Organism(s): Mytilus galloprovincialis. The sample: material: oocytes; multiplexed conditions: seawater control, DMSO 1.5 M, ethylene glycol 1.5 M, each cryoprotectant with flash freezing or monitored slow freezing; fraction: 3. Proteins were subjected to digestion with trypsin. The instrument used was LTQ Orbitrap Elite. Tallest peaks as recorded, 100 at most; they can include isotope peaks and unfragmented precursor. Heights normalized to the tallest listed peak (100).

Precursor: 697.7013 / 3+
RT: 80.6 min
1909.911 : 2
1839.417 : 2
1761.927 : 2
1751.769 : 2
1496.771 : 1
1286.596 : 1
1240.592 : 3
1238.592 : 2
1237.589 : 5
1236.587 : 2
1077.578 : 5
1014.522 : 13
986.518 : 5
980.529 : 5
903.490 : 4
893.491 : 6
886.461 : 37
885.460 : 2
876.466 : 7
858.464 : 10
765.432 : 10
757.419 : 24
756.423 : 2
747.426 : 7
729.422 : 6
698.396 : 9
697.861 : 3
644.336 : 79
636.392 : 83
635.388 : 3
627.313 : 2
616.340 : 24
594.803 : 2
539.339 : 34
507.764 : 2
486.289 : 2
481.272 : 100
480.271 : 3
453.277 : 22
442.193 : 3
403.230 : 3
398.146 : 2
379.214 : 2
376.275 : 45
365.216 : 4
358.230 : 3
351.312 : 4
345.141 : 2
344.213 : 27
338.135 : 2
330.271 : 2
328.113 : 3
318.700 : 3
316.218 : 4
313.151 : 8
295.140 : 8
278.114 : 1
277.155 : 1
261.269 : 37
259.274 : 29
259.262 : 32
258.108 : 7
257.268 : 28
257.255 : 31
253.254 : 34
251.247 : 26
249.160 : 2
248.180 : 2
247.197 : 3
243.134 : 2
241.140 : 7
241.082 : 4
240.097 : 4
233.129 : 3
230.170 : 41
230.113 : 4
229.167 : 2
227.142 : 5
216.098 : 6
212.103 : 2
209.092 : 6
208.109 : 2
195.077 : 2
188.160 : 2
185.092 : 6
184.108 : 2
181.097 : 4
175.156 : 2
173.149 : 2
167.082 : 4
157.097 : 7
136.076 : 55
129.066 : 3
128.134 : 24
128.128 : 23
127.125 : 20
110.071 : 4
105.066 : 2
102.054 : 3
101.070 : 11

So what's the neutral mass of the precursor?
Take the m/z, subtract 1.00728, multiply what remains by 3, and you get 2090.082 Da.

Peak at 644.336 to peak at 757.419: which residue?
A difference of 113.083 is observed; it matches leucine or isoleucine (L/I), residue mass 113.084.

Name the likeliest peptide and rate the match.
(tmt)-NHYIEQPSQEPYK(tmt), probability 0.99

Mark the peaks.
{"101.070": "immonium Q", "102.054": "immonium E", "110.071": "immonium H", "127.125": "reporter", "128.128": "reporter", "128.134": "reporter", "136.076": "immonium Y", "157.097": "PS-CO internal", "167.082": "PS-H2O internal", "185.092": "PS internal", "216.098": "SQ internal", "230.113": "EQ-CO internal", "230.170": "cleaved tag", "240.097": "EQ-H2O internal", "241.140": "b2^2", "243.134": "IE internal", "249.160": "YI-CO internal", "258.108": "EQ internal", "277.155": "YI internal", "295.140": "QPS-H2O internal", "313.151": "QPS internal", "316.218": "a1", "318.700": "y3^2", "344.213": "b1", "345.141": "SQE internal", "376.275": "y1", "379.214": "b4^2", "442.193": "EQPS internal", "453.277": "a2", "481.272": "b2", "507.764": "b6^2", "539.339": "y2", "594.803": "y8-NH3^2", "616.340": "a3", "627.313": "b3-NH3", "636.392": "y3", "644.336": "b3", "729.422": "a4", "747.426": "y4-H2O", "757.419": "b4", "765.432": "y4", "858.464": "a5", "876.466": "y5-NH3", "886.461": "b5", "893.491": "y5", "980.529": "y6", "1014.522": "b6", "1077.578": "y7"}

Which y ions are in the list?
y1, y2, y3, y4, y5, y6 and y7.

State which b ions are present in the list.
b1, b2, b3, b4, b5 and b6.

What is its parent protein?
Methyltransferase FkbM domain-containing protein (MGAL_10B033827, A0A8B6GUC3), residues 123 to 135.